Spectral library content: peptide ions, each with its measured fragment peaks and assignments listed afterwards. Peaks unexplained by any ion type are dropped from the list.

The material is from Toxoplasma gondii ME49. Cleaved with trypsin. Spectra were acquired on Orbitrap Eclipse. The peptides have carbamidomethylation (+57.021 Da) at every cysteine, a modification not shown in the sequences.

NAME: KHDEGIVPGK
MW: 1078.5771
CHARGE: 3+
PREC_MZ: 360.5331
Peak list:
84.044	0.054 imm(E-18)
84.081	0.391 imm(K-17)
86.096	0.448 imm(L/I)
102.055	0.053 imm(E)
110.071	0.208 imm(H)
127.087	0.046 internal PG-28
129.102	0.298 y1-18
130.086	0.180 y1-17
147.113	0.282 y1
151.097	0.151 y3(2+)
155.081	0.089 internal PG
169.134	0.032 internal VP-28
186.124	0.145 y2-18
187.108	0.040 y2-17
197.129	0.031 internal VP
204.134	0.660 y2
245.077	0.051 internal DE
249.134	0.091 b2-17
253.093	0.124 internal HD
266.161	0.117 b2
283.177	0.053 y3-18
284.130	0.033 b5(2+)
301.187	1.000 y3
302.098	0.069 internal DEG
363.178	0.038 b3-18
364.164	0.026 b3-17
381.187	0.057 b3
382.136	0.032 internal HDE
400.256	0.121 y4
439.157	0.104 internal HDEG
549.242	0.065 b5-18
550.225	0.102 b5-17
567.251	0.177 b5
652.339	0.117 a6
662.324	0.082 b6-18
663.311	0.067 b6-17
680.333	0.219 b6
//
Match probability: 0.99